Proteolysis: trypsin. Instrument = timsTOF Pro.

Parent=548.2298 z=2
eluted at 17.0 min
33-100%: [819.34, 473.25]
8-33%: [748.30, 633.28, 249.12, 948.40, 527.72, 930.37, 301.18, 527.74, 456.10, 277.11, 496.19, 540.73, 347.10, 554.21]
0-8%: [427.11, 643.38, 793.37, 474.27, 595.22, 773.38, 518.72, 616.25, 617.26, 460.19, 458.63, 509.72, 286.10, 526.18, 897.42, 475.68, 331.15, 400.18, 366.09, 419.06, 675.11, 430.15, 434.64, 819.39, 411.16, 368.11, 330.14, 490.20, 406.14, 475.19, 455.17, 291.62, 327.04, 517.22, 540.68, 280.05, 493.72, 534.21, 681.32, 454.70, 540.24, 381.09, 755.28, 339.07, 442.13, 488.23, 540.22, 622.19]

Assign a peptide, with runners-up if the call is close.
FEADC[Carbamidomethyl]PGSGR
Probability correct: 99%

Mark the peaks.
473.25 y5, 633.28 y6, 748.30 y7, 819.34 y8, 948.40 y9, 277.11 b2, 616.25 y6-NH3, 930.37 y9-H2O, 330.14 b3-H2O, 249.12 a2

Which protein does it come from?
Purine nucleoside phosphorylase (CCNA_00523, A0A0H3C4W1), residues 182 to 191.

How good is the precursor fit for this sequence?
Referenced to the computed m/z of 548.2298, the error is -0.1 ppm.

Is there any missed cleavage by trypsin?
No.